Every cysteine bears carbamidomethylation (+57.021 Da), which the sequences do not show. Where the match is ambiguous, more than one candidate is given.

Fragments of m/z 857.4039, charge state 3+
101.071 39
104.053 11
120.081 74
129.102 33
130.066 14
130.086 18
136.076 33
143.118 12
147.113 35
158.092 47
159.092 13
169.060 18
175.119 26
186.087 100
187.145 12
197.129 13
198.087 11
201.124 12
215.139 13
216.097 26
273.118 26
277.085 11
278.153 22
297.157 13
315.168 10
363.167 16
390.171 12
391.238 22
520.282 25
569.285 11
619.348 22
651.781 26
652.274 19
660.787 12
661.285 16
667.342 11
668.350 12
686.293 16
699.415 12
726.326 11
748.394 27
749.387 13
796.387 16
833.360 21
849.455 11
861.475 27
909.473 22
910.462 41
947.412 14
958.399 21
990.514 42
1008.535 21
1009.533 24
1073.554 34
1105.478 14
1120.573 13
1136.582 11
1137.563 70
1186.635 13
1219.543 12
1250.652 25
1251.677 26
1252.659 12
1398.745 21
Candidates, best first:
- NASPNKDCAFNTLM(ox)ELEVELMK (99%)
Modifications: oxidation on M14
Elemental formula: C108H176N28O38S3
Fragment matches:
m/z 186.087: b2
m/z 120.081: imm. F
m/z 1137.563: y9
m/z 158.092: a2
m/z 990.514: y8
m/z 147.113: y1
m/z 1073.554: y9-64
m/z 129.102: y1-18
m/z 748.394: y6
m/z 861.475: y7
m/z 273.118: b3
m/z 216.097: NT internal
m/z 651.781: b12-18(2+)
m/z 520.282: y4
m/z 1250.652: y10
m/z 391.238: y3
m/z 278.153: y2
m/z 619.348: y5
m/z 958.399: b9
m/z 652.274: b12-17(2+)
m/z 169.060: b2-17
m/z 130.086: y1-17
m/z 686.293: PNKDCA internal
m/z 661.285: b12(2+) 13C
m/z 363.167: FNT internal
m/z 1105.478: b10
m/z 197.129: TL-18 internal
m/z 215.139: TL internal
m/z 1186.635: y10-64
m/z 660.787: b12(2+)
m/z 187.145: TL-28 internal
m/z 390.171: LM(ox)E internal
m/z 104.053: imm. M
m/z 667.342: y11-18(2+)
m/z 277.085: M(ox)E internal
m/z 198.087: NT-18 internal
m/z 569.285: y9(2+)
Likely interfering peptide: VSQFLQVLETDLYR, 2+, precursor 855.96. Ions: y1 175.119, b3 315.168, y6 796.387, y7 909.473, y8 1008.535

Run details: Source species: Homo sapiens. Sample details: material: ejaculated spermatozoa. Protease: trypsin. Fragmentation: HCD.